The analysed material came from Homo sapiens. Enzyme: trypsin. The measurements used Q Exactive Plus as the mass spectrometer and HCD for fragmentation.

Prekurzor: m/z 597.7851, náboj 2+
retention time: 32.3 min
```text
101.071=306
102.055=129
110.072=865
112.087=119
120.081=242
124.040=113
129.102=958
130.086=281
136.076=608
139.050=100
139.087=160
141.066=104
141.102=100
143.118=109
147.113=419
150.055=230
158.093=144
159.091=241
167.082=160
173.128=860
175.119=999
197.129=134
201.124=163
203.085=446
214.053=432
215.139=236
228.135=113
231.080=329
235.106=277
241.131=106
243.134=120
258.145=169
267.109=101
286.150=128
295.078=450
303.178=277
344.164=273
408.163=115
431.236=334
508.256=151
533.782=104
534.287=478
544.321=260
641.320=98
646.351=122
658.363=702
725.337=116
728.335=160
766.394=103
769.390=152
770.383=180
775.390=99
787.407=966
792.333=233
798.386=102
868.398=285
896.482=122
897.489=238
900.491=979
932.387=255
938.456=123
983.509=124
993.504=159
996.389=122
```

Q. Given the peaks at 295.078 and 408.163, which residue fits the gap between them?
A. The observed gap, 113.085, agrees with the residue mass of leucine or isoleucine (L/I), 113.084.

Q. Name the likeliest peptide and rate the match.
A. M[Oxidation]M[Oxidation]LENLQQR
Assignment confidence: secure

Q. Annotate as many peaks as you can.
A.
y1+	175.119
y2+	303.178
y3+	431.236
y4+	544.321
y5+	658.363
y6+	787.407
y7+	900.491
b2+	295.078
b3+	408.163
y1-NH3+	158.093
y2-NH3+	286.150
y6-H2O+	769.390
y6-NH3+	770.383
b2-CH4SO+	231.080
b3-CH4SO+	344.164
immonium Q	101.071
immonium E	102.055
immonium R-NH3	112.087

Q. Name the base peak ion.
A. Ion: y1+. m/z: 175.119. Corresponds to the last residue (R), charge 1+.

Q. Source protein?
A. Regulator of nonsense transcripts 2 (UPF2, Q9HAU5), residues 1120 to 1128.

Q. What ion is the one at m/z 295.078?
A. The peak at m/z 295.078 is assigned to b2+, which represents the first 2 residues (MM), charge 1+.